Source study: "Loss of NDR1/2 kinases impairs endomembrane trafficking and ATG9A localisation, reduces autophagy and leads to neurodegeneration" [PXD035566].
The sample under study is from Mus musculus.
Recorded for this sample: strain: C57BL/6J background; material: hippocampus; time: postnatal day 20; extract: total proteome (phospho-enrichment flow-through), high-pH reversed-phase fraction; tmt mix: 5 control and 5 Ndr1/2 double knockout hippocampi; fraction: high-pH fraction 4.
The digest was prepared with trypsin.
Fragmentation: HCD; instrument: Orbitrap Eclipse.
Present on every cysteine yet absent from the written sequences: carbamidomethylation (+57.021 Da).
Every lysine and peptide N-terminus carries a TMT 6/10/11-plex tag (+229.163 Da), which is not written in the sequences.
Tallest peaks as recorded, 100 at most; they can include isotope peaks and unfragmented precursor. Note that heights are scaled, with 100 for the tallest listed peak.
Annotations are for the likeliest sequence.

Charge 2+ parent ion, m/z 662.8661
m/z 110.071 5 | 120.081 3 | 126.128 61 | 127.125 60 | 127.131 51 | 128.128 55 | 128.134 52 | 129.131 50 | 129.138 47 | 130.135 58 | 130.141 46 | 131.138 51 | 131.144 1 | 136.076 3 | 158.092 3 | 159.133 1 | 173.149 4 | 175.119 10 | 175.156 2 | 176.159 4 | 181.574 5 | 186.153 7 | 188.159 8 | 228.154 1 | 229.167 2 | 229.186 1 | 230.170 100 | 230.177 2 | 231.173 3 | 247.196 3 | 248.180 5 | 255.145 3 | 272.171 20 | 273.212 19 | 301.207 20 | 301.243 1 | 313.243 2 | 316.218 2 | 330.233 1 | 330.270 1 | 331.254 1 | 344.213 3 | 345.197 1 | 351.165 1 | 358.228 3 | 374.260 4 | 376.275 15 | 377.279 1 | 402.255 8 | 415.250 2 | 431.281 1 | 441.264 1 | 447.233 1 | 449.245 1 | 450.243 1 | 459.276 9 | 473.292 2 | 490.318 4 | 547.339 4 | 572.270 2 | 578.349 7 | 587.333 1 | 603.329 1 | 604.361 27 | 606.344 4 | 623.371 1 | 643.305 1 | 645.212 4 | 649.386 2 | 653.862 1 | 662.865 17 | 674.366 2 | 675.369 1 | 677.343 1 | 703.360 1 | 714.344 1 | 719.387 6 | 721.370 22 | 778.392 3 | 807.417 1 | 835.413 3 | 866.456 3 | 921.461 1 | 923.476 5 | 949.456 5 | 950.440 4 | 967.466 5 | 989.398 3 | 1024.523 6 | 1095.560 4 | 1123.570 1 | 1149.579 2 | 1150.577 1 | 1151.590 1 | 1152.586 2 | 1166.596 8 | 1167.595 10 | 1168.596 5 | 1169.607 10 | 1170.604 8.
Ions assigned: 376.275 [y1 +K], 490.318 [y2 +N], 547.339 [y3 +G], 604.361 [y4 +G], 719.387 [y5 +D], 866.456 [y6 +F], 923.476 [y7 +G], 1024.523 [y8 +T], 301.207 [b1 +A], 402.255 [b2 +T], 459.276 [b3 +G], 606.344 [b4 +F], 721.370 [b5 +D], 778.392 [b6 +G], 835.413 [b7 +G], 949.456 [b8 +N], 473.292 [y2-NH3], 587.333 [y4-NH3], 441.264 [b3-H2O], 703.360 [b5-H2O], 273.212 [a1], 374.260 [a2], 431.281 [a3], 578.349 [a4], 807.417 [a7], 921.461 [a8], 653.862 [precursor-H2O^2], 662.865 [precursor^2], 120.081 [imm. F], 230.170 [whole tag], 126.128 [reporter ion], 127.125 [reporter ion], 127.131 [reporter ion], 128.128 [reporter ion], 128.134 [reporter ion], 129.131 [reporter ion], 129.138 [reporter ion], 130.135 [reporter ion], 130.141 [reporter ion], 131.138 [reporter ion], 131.144 [reporter ion], 231.173 [whole tag+i], 377.279 [y1+i]
Suggested sequence: ATGFDGGNK
Estimated probability: 0.99
Matched intensity: 81%
Cleavages seen: 8 of 8
Stretches of unproven order: none